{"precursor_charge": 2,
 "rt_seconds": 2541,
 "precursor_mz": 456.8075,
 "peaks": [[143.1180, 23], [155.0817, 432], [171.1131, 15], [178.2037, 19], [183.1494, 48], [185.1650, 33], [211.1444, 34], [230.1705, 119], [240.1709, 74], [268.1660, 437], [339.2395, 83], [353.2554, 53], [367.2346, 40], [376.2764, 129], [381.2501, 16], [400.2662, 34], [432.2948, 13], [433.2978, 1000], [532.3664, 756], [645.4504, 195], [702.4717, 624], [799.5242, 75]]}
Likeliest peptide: IPGLVGK(tmt)
Chance of being right: 99%
Other contenders: none in contention
Calculated mass: 911.6007 Da
Precursor error: -0.3 ppm
Intensity explained: 97%
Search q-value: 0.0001
Organism: Mus musculus
Observed mass: 911.600 Da
What each peak is: y(1) = 376.28; y(2) = 433.30; y(3) = 532.37; y(4) = 645.45; y(5) = 702.47; y(6) = 799.52; y(6)^2+ = 400.27; b(2) = 211.14; b(3) = 268.17; b(4) = 381.25; a(2) = 183.15; a(3) = 240.17; a(4) = 353.26; int. GL-CO = 143.12; int. PG = 155.08; int. GL = 171.11; int. PGLV = 367.23; whole tag = 230.17

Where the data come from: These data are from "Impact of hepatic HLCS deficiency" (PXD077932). Organism(s): Mus musculus. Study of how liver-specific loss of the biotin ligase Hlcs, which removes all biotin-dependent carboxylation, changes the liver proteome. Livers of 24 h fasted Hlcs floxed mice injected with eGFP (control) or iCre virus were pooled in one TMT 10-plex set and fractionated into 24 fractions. Recorded for this sample: run type: fraction series; material: liver; genotype: Hlcs floxed; time: 24 h fasted; tmt mix: eGFP-injected control and iCre-injected Hlcs liver knockout; fraction: 5. Digestion of the proteins employed trypsin. The instrument was Orbitrap Fusion Lumos, and the fragmentation method was HCD.